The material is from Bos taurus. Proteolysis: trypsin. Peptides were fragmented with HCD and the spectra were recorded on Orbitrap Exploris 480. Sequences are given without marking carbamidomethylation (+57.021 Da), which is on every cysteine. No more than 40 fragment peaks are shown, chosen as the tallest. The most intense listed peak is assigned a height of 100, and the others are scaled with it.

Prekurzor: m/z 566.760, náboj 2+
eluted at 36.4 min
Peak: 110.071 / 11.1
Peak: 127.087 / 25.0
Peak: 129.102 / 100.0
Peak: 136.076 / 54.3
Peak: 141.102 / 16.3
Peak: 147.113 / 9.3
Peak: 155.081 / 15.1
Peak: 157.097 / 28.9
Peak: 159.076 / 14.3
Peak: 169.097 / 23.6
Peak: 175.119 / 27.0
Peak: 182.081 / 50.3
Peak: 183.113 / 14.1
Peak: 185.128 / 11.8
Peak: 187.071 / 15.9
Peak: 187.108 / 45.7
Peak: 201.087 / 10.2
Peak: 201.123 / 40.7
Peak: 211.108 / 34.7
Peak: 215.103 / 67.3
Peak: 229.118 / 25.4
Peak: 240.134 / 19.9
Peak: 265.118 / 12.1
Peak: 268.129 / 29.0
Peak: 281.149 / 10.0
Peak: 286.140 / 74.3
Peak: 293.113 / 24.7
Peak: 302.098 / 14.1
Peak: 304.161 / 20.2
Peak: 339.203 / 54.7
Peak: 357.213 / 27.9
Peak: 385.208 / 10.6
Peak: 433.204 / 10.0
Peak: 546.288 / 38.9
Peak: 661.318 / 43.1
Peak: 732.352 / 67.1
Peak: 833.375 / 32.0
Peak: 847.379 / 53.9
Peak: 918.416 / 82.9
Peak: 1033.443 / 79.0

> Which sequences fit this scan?
#1 VDADADLEER - 99%

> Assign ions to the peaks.
918.416: y8, 1033.443: y9, 286.140: b3, 215.103: b2, 732.352: y6, 847.379: y7, 187.108: a2, 661.318: y5, 201.123: int DL-28, 546.288: y4, 268.129: b3-18, 175.119: y1, 229.118: int DL, 304.161: y2, 187.071: int DA, 159.076: int DA-28, 302.098: int DAD, 433.204: y3